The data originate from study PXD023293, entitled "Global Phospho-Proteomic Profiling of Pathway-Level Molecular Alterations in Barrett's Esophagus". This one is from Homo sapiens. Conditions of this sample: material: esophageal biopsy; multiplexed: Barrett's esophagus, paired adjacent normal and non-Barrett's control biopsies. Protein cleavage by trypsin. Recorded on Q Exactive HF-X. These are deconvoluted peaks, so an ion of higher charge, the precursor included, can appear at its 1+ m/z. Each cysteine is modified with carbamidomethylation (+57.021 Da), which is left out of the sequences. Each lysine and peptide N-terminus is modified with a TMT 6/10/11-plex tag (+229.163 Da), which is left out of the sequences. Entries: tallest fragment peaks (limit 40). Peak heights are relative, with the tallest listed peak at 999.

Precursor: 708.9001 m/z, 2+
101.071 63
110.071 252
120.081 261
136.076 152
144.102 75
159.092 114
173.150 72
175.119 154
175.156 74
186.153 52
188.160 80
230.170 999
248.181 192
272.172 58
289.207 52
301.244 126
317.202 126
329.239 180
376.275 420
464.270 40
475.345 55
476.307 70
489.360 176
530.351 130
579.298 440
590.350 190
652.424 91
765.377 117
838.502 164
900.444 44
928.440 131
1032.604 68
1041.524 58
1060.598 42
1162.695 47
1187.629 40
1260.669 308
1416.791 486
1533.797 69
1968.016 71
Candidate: SFDWYLK (0.80); SFDWYIK (0.20)
I/L variants: identical fragment masses.
Observed mass: 1415.786 Da
Ions assigned (best match):
101.071 63 ?
110.071 252 ?
120.081 261 immonium F
136.076 152 immonium Y
144.102 75 ?
159.092 114 immonium W
173.150 72 ?
175.119 154 ?
175.156 74 ?
186.153 52 ?
188.160 80 ?
230.170 999 intact tag
248.181 192 ?
272.172 58 ?
289.207 52 a1
301.244 126 ?
317.202 126 b1
329.239 180 ?
376.275 420 y1
464.270 40 b2
475.345 55 ?
476.307 70 ?
489.360 176 y2
530.351 130 ?
579.298 440 b3
590.350 190 ?
652.424 91 y3
765.377 117 b4
838.502 164 y4
900.444 44 a5
928.440 131 b5
1032.604 68 ?
1041.524 58 b6
1060.598 42 ?
1162.695 47 ?
1187.629 40 ?
1260.669 308 ?
1416.791 486 p
1533.797 69 ?
1968.016 71 ?